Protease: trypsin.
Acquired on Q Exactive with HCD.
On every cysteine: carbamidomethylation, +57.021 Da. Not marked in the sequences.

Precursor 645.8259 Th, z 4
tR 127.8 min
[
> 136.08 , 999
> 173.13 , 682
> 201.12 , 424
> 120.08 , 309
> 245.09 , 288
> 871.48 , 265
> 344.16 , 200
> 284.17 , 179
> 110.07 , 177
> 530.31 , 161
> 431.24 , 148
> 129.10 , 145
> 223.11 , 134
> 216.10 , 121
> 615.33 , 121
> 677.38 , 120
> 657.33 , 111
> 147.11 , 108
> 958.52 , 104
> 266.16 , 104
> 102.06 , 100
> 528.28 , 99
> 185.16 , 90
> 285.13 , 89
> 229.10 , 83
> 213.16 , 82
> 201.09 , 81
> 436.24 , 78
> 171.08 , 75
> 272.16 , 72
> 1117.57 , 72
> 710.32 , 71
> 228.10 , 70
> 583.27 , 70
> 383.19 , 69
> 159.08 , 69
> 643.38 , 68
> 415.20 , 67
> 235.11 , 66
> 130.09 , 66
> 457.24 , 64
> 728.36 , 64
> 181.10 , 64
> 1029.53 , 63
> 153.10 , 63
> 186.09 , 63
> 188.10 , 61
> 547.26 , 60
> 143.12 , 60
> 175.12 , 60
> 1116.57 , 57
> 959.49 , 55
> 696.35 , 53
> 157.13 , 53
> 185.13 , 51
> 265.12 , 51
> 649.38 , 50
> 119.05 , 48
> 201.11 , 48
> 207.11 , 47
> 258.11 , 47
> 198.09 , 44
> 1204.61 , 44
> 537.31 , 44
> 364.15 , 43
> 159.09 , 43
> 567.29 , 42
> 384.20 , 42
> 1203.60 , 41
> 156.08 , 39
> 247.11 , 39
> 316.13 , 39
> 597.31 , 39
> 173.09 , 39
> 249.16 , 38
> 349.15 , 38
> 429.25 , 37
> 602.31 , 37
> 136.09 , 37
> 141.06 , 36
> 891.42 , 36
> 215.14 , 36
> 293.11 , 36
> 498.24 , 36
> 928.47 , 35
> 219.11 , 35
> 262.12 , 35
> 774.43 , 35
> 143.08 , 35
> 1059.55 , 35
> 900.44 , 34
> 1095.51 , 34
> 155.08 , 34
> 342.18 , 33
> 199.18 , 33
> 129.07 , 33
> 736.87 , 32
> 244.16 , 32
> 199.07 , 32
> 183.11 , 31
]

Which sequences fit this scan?
* SIAPM[Oxidation]VLAEYANTSSASPMIVFHK	almost certain

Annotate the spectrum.
147.11 (y1), 284.17 (y2), 431.24 (y3), 530.31 (y4), 643.38 (y5), 215.14 (y5+++), 774.43 (y6), 871.48 (y7), 436.24 (y7++), 958.52 (y8), 1116.57 (y10), 1203.60 (y11), 602.31 (y11++), 891.42 (y16++), 201.12 (b2), 272.16 (b3), 615.33 (b6), 928.47 (b9), 129.10 (y1-H2O), 130.09 (y1-NH3), 266.16 (y2-H2O), 736.87 (y14-NH3++), 183.11 (b2-H2O), 498.24 (b5-H2O), 597.31 (b6-H2O), 173.13 (a2), 244.16 (a3), 141.06 (int(SA-H2O)), 157.13 (int(IA-CO)), 159.08 (int(SA)), 173.09 (int(AE-CO)), 185.13 (int(IA)), 185.16 (int(VL-CO)), 186.09 (int(AN)), 188.10 (int(NT-CO)), 198.09 (int(NT-H2O)), 201.09 (int(AE)), 201.11 (int(PM-CO)), 207.11 (int(YA-CO)), 213.16 (int(VL)), 216.10 (int(NT)), 219.11 (int(M[Oxidation]V-CO)), 229.10 (int(PM)), 235.11 (int(YA)), 245.09 (int(PM[Oxidation])), 247.11 (int(M[Oxidation]V)), 265.12 (int(EY-CO)), 285.13 (int(FH)), 293.11 (int(EY)), 316.13 (int(APM[Oxidation])), 342.18 (int(PMI)), 344.16 (int(PM[Oxidation]V)), 349.15 (int(YAN)), 364.15 (int(AEY)), 384.20 (int(VFH)), 415.20 (int(APM[Oxidation]V)), 457.24 (int(PM[Oxidation]VL)), 528.28 (int(PM[Oxidation]VLA)), 657.33 (int(PM[Oxidation]VLAE)), 102.06 (immonium E), 110.07 (immonium H), 120.08 (immonium F), 136.08 (immonium Y), 1117.57 (y10 iso1), 1204.61 (y11 iso1)

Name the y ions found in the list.
y1, y2, y3, y4, y5, y6, y7, y8, y10, y11 and y16.

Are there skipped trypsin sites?
No site was missed.

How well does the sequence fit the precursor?
Error -0.7 ppm vs. calculated m/z 645.8264.